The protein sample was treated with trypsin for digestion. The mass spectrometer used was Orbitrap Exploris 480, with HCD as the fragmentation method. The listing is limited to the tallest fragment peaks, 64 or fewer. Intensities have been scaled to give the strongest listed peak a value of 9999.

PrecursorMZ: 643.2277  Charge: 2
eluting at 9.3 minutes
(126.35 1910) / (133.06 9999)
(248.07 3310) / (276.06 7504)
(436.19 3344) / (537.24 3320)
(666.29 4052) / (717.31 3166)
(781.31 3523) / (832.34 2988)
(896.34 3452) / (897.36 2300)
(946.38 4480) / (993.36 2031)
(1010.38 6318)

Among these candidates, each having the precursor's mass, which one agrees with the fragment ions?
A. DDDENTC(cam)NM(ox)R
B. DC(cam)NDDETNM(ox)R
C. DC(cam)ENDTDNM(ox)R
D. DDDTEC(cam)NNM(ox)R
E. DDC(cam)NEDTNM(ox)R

DC(cam)NDDETNM(ox)R, choice B.

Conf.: very high, 99%
Peaks accounted for:
y(3): 436.19
y(4): 537.24
y(5): 666.29
y(6): 781.31
y(7): 896.34
y(8): 1010.38
b(2): 276.06
y(7)-64: 832.34
y(8)-64: 946.38
y(8)-17: 993.36
a(2): 248.07